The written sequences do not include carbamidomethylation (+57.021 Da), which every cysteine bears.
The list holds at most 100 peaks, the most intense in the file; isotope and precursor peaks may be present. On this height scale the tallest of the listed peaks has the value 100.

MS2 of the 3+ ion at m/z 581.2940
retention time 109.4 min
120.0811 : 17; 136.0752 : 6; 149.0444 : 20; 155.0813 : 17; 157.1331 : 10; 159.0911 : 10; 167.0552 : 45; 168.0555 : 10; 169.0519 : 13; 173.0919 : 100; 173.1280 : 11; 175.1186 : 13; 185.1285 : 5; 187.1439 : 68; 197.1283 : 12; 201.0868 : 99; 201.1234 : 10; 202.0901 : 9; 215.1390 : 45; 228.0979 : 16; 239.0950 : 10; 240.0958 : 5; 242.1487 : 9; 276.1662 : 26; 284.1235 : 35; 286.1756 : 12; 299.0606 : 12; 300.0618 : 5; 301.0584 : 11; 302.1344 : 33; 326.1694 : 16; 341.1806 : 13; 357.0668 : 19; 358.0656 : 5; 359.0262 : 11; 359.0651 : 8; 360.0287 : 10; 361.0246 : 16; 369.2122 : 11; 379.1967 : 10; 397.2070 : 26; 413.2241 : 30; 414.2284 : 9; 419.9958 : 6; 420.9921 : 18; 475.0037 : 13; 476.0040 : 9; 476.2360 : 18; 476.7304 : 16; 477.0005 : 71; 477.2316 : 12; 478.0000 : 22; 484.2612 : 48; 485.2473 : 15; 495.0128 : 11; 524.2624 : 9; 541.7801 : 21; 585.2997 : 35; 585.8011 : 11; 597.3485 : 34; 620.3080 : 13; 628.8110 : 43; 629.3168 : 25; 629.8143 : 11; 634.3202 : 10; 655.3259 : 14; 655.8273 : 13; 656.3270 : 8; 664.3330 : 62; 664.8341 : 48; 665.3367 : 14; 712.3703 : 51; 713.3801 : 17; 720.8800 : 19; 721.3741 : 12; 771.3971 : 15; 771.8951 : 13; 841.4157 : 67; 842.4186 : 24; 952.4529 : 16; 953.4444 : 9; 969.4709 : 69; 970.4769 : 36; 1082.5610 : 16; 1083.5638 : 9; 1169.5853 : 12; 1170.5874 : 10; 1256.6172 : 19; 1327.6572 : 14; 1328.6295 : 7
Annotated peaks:
| m/z | ion |
|---|---|
| 157.1331 | internal LA-28 |
| 173.0919 | a2 |
| 173.1280 | internal SL-28 |
| 175.1186 | y1 |
| 185.1285 | internal LA |
| 187.1439 | internal TL-28 |
| 197.1283 | internal TL-18 |
| 201.0868 | b2 |
| 201.1234 | internal SL |
| 202.0901 | b2 isotope |
| 215.1390 | internal TL |
| 242.1487 | internal LQ |
| 276.1662 | y2 |
| 284.1235 | b3-18 |
| 286.1756 | internal TLA |
| 302.1344 | b3 |
| 397.2070 | b4-18 |
| 413.2241 | y3 |
| 414.2284 | y3 isotope |
| 476.2360 | y8-18^2+ |
| 476.7304 | y8-17^2+ |
| 477.2316 | y8-17^2+ isotope |
| 484.2612 | y4 |
| 541.7801 | y9^2+ |
| 585.2997 | y10^2+ |
| 585.8011 | y10^2+ isotope |
| 597.3485 | y5 |
| 620.3080 | y11-17^2+ |
| 628.8110 | y11^2+ |
| 629.3168 | y11^2+ isotope |
| 629.8143 | y11^2+ 2nd isotope |
| 655.3259 | y12-18^2+ |
| 655.8273 | y12-18^2+ isotope |
| 656.3270 | y12-18^2+ 2nd isotope |
| 664.3330 | y12^2+ |
| 664.8341 | y12^2+ isotope |
| 665.3367 | y12^2+ 2nd isotope |
| 712.3703 | y6 |
| 713.3801 | y6 isotope |
| 720.8800 | y13^2+ |
| 771.3971 | y14^2+ |
| 771.8951 | y14^2+ isotope |
| 841.4157 | y7 |
| 842.4186 | y7 isotope |
| 952.4529 | y8-17 |
| 969.4709 | y8 |
| 970.4769 | y8 isotope |
| 1082.5610 | y9 |
| 1083.5638 | y9 isotope |
| 1169.5853 | y10 |
| 1170.5874 | y10 isotope |
| 1256.6172 | y11 |
| 1327.6572 | y12 |
Proposed peptides:
* AETLASSLQEDLAHTR, firm
Modifications: none
Chemical formula: C72H120N22O28
Mass error: -2.3 ppm
Bond coverage: 14 of 15
Source protein: Cytospin-A (SPECC1L, Q69YQ0)
Position in protein: 619-634
Organism: Homo sapiens
Precursor neutral mass: 1740.860 Da
Order taken from the database: A1-E2

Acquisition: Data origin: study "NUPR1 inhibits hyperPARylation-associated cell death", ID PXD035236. Taxon: Homo sapiens. Sample details: strain: MiaPaCa-2; material: cell lysate immunoprecipitate; genotype: Flag-NUPR1 overexpression; treatment: control (complete DMEM); time: 24 h; extract: anti-Flag immunoprecipitation. The protein sample was treated with trypsin for digestion. Mass spectrometer: Q Exactive Plus. Fragmentation method: HCD.